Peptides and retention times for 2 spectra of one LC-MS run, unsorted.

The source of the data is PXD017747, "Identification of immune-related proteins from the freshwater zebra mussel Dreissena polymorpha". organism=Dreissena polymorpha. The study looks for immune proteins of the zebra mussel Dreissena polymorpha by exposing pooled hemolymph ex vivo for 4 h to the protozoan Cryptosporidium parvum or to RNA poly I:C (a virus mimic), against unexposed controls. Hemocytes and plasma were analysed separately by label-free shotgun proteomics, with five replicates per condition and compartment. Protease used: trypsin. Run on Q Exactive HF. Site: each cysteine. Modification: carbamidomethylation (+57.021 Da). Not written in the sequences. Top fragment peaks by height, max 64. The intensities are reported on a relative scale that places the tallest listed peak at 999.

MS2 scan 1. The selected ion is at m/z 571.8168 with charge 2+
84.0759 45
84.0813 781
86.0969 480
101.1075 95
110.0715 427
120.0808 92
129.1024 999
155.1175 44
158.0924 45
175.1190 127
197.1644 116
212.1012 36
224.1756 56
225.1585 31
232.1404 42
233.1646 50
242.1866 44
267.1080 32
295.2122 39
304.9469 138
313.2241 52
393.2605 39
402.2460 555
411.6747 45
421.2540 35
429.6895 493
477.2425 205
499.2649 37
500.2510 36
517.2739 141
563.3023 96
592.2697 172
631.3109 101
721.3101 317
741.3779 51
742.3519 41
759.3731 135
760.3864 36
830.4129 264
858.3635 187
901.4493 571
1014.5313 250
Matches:
  KLAAQNN(deam)GIGR: almost certain
Identified fragments: imm K-NH3 (84.0813); imm L/I (86.0969); a1 (101.1075); y1-NH3 (158.0924); y1 (175.1190); b2-H2O (224.1756); b2-NH3 (225.1585); y2 (232.1404); b2 (242.1866); b3-H2O (295.2122); b3 (313.2241); y4 (402.2460); y5-NH3 (500.2510); y5 (517.2739); precursor-NH3++ (563.3023); y6 (631.3109); y7-NH3 (742.3519); y7 (759.3731); y8 (830.4129); y9 (901.4493); y10 (1014.5313)
Recorded at 18.8 min

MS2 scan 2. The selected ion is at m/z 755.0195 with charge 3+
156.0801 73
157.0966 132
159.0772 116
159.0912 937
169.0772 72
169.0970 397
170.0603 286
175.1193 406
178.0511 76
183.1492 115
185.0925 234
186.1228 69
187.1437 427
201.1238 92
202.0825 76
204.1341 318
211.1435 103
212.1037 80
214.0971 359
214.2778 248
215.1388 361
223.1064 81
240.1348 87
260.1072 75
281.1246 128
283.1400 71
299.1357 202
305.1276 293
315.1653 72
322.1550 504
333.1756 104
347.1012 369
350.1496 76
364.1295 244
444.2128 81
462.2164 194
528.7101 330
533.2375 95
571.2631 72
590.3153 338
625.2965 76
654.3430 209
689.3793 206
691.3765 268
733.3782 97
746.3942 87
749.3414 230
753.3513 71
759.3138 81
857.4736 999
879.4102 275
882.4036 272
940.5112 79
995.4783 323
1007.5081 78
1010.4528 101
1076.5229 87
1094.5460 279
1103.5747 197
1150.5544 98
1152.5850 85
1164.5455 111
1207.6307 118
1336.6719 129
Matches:
  PAFENCAHELVLEQYTGER: almost certain
Identified fragments: b2 (169.0970); y1 (175.1193); y4-NH3++ (223.1064); b9++ (528.7101); y5 (625.2965); precursor-NH3+++ (749.3414); y6 (753.3513); y8 (995.4783); y9 (1094.5460); y10 (1207.6307); y11 (1336.6719)
Recorded at 60.5 min